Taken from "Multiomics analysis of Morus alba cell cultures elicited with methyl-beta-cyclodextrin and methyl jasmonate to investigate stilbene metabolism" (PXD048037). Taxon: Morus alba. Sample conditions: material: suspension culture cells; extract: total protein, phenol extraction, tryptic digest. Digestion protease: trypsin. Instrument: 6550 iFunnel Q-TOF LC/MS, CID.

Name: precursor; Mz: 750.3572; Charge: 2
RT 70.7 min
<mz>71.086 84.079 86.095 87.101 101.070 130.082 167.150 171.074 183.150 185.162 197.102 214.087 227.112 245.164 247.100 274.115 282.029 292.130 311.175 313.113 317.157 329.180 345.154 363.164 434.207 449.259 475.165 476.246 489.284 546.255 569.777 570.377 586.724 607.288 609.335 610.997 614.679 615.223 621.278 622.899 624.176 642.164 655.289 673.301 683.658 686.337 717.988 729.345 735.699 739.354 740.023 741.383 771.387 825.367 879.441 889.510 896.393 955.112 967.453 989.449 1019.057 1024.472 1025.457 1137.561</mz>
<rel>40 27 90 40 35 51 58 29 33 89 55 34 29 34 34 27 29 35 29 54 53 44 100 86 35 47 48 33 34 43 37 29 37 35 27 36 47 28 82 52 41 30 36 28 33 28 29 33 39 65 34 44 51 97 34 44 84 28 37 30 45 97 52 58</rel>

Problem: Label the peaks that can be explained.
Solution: {"621.278": "y5", "825.367": "y7", "896.393": "y8", "967.453": "y9", "1024.472": "y10", "1137.561": "y11", "292.130": "b3", "363.164": "b4", "476.246": "b5", "879.441": "b10", "274.115": "b3-H2O", "345.154": "b4-H2O", "329.180": "internal SAIG", "86.095": "imm L/I"}

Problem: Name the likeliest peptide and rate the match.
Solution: GFSAIGAAGFC[Carbamidomethyl]WGAK
Posterior probability: 99%